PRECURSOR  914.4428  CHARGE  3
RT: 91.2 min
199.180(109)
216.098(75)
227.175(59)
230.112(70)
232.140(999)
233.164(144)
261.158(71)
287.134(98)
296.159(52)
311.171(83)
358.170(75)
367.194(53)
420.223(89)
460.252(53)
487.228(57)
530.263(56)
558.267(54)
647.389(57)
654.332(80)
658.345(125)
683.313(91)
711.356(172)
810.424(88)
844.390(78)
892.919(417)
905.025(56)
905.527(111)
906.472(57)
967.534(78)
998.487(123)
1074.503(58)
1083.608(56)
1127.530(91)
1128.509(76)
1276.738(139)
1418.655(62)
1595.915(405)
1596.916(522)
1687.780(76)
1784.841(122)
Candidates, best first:
  ISQAATQWAPPTAYQEGMVGPHWSK (prob. 90%)
Elemental formula: C124H181N33O36S; Mass error: -0.1 ppm; Matched intensity: 35%
Peaks accounted for:
- 287.134: internal SQA
- 296.159: internal PPT
- 311.171: b3-H2O
- 358.170: internal SQAA
- 367.194: internal APPT
- 420.223: y3
- 487.228: internal ATQW
- 530.263: internal PPTAY
- 654.332: y5
- 711.356: y6
- 810.424: y7
- 844.390: y15²⁺
- 892.919: y16²⁺
- 998.487: y9
- 1127.530: y10
- 1418.655: y12
- 1687.780: y15
- 1784.841: y16

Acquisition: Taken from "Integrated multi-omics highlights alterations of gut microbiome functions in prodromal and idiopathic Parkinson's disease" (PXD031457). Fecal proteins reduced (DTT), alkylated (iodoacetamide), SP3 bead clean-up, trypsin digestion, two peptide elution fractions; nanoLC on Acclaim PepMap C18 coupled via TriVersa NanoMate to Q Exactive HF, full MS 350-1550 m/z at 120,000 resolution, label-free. Experimental condition: organism: human gut metagenome; material: feces. Peptides were produced with trypsin as the protease. Which instrument? Q Exactive HF.